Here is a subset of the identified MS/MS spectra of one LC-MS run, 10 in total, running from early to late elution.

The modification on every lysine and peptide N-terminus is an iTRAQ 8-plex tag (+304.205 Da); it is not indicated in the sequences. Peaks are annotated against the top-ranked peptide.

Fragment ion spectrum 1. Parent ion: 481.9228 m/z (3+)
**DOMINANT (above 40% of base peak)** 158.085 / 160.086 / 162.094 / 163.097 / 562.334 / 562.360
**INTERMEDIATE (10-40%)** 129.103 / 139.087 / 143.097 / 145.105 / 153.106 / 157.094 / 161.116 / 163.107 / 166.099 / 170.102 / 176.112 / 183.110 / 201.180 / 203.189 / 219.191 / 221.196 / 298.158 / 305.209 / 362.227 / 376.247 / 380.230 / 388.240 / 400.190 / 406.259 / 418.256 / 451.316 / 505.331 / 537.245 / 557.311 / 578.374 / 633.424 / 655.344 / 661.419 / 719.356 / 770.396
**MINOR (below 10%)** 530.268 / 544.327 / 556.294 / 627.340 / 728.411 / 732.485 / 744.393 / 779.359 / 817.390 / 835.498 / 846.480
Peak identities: y5 537.245, b1 406.259, b2 505.331, b3 562.360, b4 661.419, y7-64 719.356, a4 633.424
Top candidate: TVGVVM(+15.99)TGM(+15.99)GR, probability 90%

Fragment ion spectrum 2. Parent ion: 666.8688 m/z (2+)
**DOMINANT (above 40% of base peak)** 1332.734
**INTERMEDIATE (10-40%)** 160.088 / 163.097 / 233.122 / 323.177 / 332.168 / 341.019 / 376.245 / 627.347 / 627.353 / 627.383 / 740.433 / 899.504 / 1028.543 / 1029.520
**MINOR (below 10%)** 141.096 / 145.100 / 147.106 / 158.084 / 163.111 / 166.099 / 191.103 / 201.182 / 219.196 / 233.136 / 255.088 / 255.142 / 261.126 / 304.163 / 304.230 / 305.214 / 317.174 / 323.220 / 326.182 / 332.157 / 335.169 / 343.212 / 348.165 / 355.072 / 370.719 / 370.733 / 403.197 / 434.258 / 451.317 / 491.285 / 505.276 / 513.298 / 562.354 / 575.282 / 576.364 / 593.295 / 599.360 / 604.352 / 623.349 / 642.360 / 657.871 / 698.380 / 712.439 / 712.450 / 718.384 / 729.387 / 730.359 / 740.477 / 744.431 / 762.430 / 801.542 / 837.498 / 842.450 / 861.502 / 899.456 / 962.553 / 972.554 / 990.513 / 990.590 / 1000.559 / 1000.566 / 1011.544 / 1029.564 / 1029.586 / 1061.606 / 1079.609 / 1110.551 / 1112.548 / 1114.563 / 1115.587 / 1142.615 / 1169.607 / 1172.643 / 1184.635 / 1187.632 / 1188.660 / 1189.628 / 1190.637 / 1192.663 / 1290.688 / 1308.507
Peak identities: y3 343.212, y6 642.360, y7 729.387, y9 899.504, b1 434.258, b2 491.285, b3 604.352, b5 762.430, b6 861.502, y2-17 255.142, y3-17 326.182, b5-18 744.431, a3 576.364, precursor-18^2 657.871, tag ion 305.214
Top candidate: EGISAVEAPR, probability 90%

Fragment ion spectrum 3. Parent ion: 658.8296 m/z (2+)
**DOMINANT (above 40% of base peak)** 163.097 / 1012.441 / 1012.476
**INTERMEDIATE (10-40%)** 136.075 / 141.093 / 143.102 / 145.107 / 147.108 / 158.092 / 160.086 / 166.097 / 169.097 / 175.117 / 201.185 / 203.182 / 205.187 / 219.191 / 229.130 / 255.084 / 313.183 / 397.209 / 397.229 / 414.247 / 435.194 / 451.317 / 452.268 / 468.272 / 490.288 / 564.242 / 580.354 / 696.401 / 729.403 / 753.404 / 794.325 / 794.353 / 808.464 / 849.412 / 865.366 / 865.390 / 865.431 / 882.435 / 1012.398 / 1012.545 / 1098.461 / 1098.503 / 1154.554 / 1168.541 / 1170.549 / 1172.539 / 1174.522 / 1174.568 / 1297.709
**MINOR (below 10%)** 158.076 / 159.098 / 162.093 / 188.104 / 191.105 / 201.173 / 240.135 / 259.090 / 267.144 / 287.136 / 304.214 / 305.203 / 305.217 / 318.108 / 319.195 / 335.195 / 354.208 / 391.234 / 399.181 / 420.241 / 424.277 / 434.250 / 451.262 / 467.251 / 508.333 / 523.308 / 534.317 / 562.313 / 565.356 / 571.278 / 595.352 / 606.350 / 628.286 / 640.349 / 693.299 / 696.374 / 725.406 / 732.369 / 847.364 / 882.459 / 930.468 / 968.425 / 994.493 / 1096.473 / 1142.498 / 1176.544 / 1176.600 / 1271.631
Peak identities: y1 175.117, y3 435.194, y4 564.242, y5 693.299, y6 794.325, y7 865.366, b2 523.308, b4 753.404, b5 882.459, y1-17 158.092, y2-17 287.136, y7-18 847.364, b3-18 606.350, a1 424.277, a4 725.406
Top candidate: FATEEMER, probability 90%

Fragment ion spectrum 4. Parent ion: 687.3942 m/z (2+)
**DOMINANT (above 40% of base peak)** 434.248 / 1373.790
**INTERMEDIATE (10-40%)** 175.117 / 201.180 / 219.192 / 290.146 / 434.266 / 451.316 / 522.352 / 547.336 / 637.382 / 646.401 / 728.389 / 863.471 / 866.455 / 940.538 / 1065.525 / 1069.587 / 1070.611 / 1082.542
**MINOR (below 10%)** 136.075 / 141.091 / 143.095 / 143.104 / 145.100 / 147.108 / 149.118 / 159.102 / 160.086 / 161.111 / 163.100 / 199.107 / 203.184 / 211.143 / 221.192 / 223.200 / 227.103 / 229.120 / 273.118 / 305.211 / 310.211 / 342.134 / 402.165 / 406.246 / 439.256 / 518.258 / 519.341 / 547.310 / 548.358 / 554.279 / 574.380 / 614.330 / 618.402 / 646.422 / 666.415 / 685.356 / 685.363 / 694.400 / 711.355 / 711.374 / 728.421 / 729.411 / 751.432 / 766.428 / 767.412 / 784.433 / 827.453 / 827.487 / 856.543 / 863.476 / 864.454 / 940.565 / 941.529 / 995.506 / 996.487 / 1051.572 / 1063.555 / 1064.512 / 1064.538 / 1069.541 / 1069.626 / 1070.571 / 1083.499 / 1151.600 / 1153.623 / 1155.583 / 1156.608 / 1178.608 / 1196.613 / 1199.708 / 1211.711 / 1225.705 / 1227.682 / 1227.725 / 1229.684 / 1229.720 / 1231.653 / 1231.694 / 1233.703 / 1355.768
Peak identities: y1 175.117, y2 290.146, y4 518.258, y6 728.389, y7 827.453, y8 940.538, b1 434.248, b2 547.336, b3 646.401, b5 856.543, y2-17 273.118, y3-17 402.165, y6-17 711.374, a2 519.341, a3 618.402, precursor 1373.790, internal-LVP 310.211, internal-PIVED 554.279, tag ion 305.211
Top candidate: ELVPIVEDR, probability 99%
Probable second peptide in the scan: EIFGDESIPEDAK [z=3] - y1 451.316, y2 522.352, y3 637.382, b3 694.400, y5 863.471, b5 866.455

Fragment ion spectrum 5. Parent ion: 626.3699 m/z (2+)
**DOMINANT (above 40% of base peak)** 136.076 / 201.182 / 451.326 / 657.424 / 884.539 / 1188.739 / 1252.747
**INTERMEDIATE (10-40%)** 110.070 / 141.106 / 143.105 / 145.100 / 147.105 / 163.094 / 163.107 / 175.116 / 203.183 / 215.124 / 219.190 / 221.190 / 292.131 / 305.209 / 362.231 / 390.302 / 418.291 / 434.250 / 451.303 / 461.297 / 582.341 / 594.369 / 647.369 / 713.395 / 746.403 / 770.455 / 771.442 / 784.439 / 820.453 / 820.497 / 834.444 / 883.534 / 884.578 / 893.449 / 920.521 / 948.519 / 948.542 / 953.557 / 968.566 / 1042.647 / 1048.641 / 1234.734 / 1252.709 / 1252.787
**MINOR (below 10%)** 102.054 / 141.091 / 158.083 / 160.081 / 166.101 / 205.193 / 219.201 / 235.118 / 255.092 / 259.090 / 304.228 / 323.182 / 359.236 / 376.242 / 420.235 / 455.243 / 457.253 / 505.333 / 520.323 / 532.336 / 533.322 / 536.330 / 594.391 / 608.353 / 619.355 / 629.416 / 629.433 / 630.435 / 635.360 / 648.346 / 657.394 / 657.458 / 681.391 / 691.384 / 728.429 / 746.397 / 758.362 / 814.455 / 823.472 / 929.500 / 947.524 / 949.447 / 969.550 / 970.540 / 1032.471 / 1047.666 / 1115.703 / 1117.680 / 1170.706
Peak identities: y1 175.116, y3 359.236, y7 834.444, b1 418.291, b2 532.336, b6-17 947.524, a1 390.302, precursor-64^2 594.369, tag ion 305.209
Top candidate: LNM(+15.99)LTALR, probability 90%

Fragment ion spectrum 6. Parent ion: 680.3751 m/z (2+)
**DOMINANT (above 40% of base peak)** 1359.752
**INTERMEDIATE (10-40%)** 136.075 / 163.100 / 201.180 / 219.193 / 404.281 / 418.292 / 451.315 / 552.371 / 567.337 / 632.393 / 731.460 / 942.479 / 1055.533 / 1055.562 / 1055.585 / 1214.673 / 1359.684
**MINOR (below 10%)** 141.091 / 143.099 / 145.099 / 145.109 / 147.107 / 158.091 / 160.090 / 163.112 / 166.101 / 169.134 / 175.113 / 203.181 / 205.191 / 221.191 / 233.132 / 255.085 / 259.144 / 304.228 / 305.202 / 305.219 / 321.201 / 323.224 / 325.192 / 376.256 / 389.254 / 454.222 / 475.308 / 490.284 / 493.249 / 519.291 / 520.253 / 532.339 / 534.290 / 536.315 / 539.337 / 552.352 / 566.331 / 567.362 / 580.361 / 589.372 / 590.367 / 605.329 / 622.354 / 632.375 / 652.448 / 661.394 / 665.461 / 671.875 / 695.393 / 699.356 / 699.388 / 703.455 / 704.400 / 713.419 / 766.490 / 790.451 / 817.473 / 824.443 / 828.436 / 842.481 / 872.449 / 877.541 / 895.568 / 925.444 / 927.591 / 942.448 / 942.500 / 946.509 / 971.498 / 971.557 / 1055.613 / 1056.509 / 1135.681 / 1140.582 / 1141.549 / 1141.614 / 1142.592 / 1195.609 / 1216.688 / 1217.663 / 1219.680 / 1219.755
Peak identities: y3 389.254, y4 536.315, y5 699.388, y6 828.436, y7 942.479, b1 418.292, b2 532.339, b3 661.394, b4 824.443, b5 971.498, y1-17 158.091, y2-17 259.144, y4-17 519.291, y7-17 925.444, precursor-17^2 671.875, Y immonium 136.075
Top candidate: INEYFITR, probability 90%

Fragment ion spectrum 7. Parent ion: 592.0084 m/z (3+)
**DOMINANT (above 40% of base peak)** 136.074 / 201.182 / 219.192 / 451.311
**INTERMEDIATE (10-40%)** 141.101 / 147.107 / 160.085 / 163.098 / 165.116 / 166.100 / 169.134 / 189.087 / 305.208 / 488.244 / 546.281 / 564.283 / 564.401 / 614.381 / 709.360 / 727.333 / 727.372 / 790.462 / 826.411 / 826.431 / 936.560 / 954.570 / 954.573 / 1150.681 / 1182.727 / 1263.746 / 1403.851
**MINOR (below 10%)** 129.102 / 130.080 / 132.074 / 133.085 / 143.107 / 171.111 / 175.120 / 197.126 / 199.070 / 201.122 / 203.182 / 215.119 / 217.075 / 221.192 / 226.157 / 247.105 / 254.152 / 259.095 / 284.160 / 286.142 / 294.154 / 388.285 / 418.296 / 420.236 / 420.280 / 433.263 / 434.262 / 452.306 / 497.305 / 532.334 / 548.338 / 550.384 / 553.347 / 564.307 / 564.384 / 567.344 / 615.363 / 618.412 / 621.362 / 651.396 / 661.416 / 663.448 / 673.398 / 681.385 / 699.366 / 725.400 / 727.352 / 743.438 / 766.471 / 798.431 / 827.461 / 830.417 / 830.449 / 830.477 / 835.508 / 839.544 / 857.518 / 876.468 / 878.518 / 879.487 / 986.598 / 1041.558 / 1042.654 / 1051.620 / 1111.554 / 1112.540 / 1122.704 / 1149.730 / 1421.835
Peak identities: y1 451.311, y1^2 226.157, y2 564.401, y5 835.508, b1 420.236, b3 564.283, b4 727.352, b5 826.431, b8 1111.554, b3-18 546.281, b4-18 709.360, Y immonium 136.074, tag ion 305.208
Top candidate: DGSYVLGDVLK, probability 99%

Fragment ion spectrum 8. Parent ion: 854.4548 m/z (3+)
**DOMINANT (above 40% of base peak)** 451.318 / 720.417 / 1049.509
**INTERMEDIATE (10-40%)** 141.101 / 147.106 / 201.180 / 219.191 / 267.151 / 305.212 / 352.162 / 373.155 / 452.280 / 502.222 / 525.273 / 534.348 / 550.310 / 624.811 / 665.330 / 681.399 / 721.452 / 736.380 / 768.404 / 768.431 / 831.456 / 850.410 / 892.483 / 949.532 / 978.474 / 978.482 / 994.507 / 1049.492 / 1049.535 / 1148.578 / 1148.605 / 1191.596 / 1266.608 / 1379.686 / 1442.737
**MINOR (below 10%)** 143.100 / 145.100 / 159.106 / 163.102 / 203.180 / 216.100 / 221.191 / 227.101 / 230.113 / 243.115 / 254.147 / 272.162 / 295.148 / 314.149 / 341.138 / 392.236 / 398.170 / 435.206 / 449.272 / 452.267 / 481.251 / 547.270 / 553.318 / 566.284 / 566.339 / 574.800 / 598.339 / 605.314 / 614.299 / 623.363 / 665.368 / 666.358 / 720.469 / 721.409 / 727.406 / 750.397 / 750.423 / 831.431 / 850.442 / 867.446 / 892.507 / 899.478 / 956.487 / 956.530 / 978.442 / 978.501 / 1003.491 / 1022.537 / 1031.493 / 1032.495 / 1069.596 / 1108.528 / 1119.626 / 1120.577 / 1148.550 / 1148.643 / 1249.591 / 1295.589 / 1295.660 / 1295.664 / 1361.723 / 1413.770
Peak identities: y1 451.318, y2 598.339, y5 899.478, y6 956.487, y7 1069.596, y11^2 727.406, b1 452.280, b2 553.318, b4 681.399, b5 768.431, b7 994.507, b10 1266.608, b11 1379.686, y2-64 534.348, b5-18 750.397, b9-18 1191.596, b10-17 1249.591, b11-18 1361.723, tag ion 305.212
Top candidate: FTAGSPENTGLLIGDSVM(+15.99)K, probability 99%

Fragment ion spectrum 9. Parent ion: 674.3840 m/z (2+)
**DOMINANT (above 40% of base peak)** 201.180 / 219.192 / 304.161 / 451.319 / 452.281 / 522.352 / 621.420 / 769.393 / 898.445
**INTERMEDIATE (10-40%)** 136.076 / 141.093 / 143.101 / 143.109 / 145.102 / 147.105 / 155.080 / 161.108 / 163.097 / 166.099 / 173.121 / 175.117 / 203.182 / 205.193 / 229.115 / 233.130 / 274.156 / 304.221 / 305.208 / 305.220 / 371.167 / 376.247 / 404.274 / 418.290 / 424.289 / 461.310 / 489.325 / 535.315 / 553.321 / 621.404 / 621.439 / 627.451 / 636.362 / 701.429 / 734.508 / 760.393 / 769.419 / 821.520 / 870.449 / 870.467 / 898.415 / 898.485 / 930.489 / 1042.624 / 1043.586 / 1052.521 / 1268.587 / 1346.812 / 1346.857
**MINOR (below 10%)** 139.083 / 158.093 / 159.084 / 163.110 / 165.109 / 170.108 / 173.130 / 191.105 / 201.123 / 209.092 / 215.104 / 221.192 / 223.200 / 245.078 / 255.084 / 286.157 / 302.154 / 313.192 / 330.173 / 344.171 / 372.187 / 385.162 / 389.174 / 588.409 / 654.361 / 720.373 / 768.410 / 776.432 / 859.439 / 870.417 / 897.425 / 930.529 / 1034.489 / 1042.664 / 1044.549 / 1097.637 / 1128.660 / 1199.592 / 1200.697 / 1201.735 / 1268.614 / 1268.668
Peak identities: y1 175.117, y2 304.161, y6 760.393, y7 859.439, y8 930.489, b1 418.290, b2 489.325, b3 588.409, y1-17 158.093, y2-18 286.157, y6-17^2 372.187
Top candidate: IAVLDIDER, probability 90%
Probable second peptide in the scan: FTTDEPGFSIVAK [z=3] - y1 451.319, y2 522.352, y3 621.420, y4 734.508, b5 898.445, b7 1052.521

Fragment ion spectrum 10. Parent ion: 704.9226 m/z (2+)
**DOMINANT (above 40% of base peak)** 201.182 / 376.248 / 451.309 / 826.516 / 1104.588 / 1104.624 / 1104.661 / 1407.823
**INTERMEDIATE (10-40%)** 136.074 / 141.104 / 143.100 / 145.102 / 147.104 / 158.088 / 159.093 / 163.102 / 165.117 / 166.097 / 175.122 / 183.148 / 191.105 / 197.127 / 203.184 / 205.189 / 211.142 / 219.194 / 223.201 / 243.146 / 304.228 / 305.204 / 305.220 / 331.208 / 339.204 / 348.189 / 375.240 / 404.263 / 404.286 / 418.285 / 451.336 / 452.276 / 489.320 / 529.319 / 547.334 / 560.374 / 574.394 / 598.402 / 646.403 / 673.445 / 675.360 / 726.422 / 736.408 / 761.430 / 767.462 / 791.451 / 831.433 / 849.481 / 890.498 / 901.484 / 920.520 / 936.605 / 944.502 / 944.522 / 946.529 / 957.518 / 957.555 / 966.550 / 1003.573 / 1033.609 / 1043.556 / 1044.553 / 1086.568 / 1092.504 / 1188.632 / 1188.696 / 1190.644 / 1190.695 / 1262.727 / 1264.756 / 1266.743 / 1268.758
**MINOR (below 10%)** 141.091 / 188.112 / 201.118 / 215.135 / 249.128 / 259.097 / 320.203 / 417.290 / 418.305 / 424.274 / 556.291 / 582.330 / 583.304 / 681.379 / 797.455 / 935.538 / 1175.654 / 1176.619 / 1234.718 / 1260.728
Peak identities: y1 175.122, y3 331.208, y6 736.408, y7 849.481, y8 920.520, y9 1033.609, b1 376.248, b3 560.374, b4 673.445, b9 1234.718, Y immonium 136.074
Top candidate: AIALYIEGVR, probability 90%

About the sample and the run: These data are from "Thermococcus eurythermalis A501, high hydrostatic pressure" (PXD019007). Sampled organism(s): Thermococcus eurythermalis. Quantitative proteomics of the hyperthermophilic, piezophilic archaeon Thermococcus eurythermalis A501 under extreme stresses, here high hydrostatic pressure. Cells grown at 40 MPa (at 85°C and 95°C) were compared with the optimal condition (85°C, pH 7, 2.3% NaCl, 10 MPa), using quadruplicate cultures and 8-plex iTRAQ labelling. Sample details: strain: A501; material: cells; medium: Thermococcales rich medium; genome: CP008887-CP008888. The protein sample was treated with trypsin for digestion. Acquired on TripleTOF 5600.